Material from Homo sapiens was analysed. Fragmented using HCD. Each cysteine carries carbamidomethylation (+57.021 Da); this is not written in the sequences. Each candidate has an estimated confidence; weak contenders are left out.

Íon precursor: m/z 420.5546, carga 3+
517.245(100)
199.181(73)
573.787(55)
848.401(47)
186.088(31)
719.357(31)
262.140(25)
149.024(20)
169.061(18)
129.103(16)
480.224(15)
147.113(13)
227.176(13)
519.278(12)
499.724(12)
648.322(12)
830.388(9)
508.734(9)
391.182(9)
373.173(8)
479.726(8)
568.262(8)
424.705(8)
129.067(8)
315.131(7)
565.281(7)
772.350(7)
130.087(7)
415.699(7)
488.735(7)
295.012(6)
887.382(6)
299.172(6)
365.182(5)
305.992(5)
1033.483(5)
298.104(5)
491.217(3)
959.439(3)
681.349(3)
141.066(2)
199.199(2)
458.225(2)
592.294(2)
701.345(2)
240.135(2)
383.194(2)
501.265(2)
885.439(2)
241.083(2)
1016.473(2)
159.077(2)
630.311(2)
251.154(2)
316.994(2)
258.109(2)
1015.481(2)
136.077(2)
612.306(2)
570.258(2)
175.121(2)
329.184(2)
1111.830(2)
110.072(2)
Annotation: 147.113 -> y1 +K, 262.140 -> y2 +D, 391.182 -> y3 +E, 519.278 -> y4 +K, 648.322 -> y5 +E, 719.357 -> y6 +A, 848.401 -> y7 +E, 424.705 -> y7++, 488.735 -> y8++ +Q, 1033.483 -> y9 +G, 517.245 -> y9++, 573.787 -> y10++ +L, 227.176 -> b2 +LL, 129.103 -> y1-H2O, 130.087 -> y1-NH3, 373.173 -> y3-H2O, 501.265 -> y4-H2O, 630.311 -> y5-H2O, 701.345 -> y6-H2O, 830.388 -> y7-H2O, 415.699 -> y7-H2O++, 959.439 -> y8-NH3, 479.726 -> y8-H2O++, 480.224 -> y8-NH3++, 508.734 -> y9-NH3++, 199.181 -> a2, 186.088 -> internal GQ, 258.109 -> internal QE, 299.172 -> internal LGQ, 315.131 -> internal GQE, 329.184 -> internal AEK, 458.225 -> internal EAEK
Proposed peptides:
* LLGQEAEKEDK: firm
Mods: none | Mass error: +1.2 ppm | Backbone bonds with an ion: 10 of 10 | Neutral mass: 1258.642 Da | Stretches of unproven order: none